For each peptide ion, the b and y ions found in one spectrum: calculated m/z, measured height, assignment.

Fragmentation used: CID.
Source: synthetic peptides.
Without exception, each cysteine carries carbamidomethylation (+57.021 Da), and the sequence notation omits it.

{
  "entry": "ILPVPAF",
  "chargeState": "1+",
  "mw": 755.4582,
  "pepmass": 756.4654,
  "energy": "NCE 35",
  "mz": [227.175, 324.228, 334.176, 423.297, 520.349, 530.297, 591.386, 643.381],
  "abundance": [0.020, 0.040, 0.750, 0.200, 0.030, 1.000, 0.150, 0.040],
  "assignment": ["b2", "b3", "y3", "b4", "b5", "y5", "b6", "y6"]
}

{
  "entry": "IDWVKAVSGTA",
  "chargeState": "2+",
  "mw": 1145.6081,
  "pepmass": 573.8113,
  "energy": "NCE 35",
  "mz": [229.118, 317.182, 335.156, 415.198, 434.225, 450.253, 459.756, 505.262, 514.266, 517.269, 529.287, 633.357, 642.361, 713.398, 732.425, 812.466, 899.499, 918.504, 956.520, 1033.531],
  "abundance": [0.160, 0.440, 0.200, 0.200, 0.080, 0.120, 0.280, 0.120, 0.440, 0.200, 0.520, 0.440, 0.040, 0.080, 0.280, 1.000, 0.200, 0.400, 0.080, 0.040],
  "assignment": ["b2", "y7 2+", "y4", "b3", "y5", "b8 2+", "y9 2+", "y6", "b4", "y10 2+", "b10 2+", "y7", "b5", "b6", "y8", "b7", "b8", "y9", "b9", "y10"]
}

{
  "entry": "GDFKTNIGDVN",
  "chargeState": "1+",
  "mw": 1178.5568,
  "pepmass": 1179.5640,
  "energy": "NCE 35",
  "mz": [448.219, 517.262, 549.267, 631.305, 663.310, 732.352, 776.394, 833.415, 860.447, 948.442, 1007.516, 1047.510],
  "abundance": [0.020, 0.020, 0.030, 0.030, 0.060, 0.070, 0.450, 0.060, 0.040, 0.570, 1.000, 0.970],
  "assignment": ["b4", "y5", "b5", "y6", "b6", "y7", "b7", "b8", "y8", "b9", "y9", "b10"]
}

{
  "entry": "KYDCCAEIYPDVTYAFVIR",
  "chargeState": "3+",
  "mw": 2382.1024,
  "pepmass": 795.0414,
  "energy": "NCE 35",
  "mz": [284.115, 288.203, 292.166, 387.271, 407.193, 435.248, 464.170, 484.782, 520.712, 534.340, 567.223, 590.822, 602.244, 605.377, 650.770, 672.353, 708.284, 727.254, 728.895, 757.818, 768.440, 808.342, 828.935, 869.488, 889.874, 908.951, 925.392, 927.333, 968.556, 988.966, 998.926, 1040.418, 1046.479, 1048.461, 1083.583, 1105.003, 1128.011, 1180.636, 1203.481, 1343.699, 1415.561],
  "abundance": [0.010, 0.050, 0.040, 0.140, 0.040, 0.030, 0.020, 0.020, 0.150, 0.350, 0.040, 1.000, 0.430, 0.470, 0.080, 0.310, 0.060, 0.070, 0.050, 0.630, 0.530, 0.090, 0.020, 0.560, 0.250, 0.020, 0.390, 0.170, 0.130, 0.040, 0.230, 0.610, 0.030, 0.280, 0.140, 0.260, 0.050, 0.990, 0.960, 0.090, 0.020],
  "assignment": ["b4 2+", "y2", "b2", "y3", "b3", "y7 2+", "b7 2+", "y8 2+", "b8 2+", "y4", "b4", "y10 2+", "b9 2+", "y5", "b10 2+", "y11 2+", "b11 2+", "b5", "y12 2+", "b12 2+", "y6", "b13 2+", "y14 2+", "y7", "b14 2+", "y15 2+", "b15 2+", "b7", "y8", "y16 2+", "b16 2+", "b8", "y17 2+", "b17 2+", "y9", "b18 2+", "y18 2+", "y10", "b9", "y11", "b11"]
}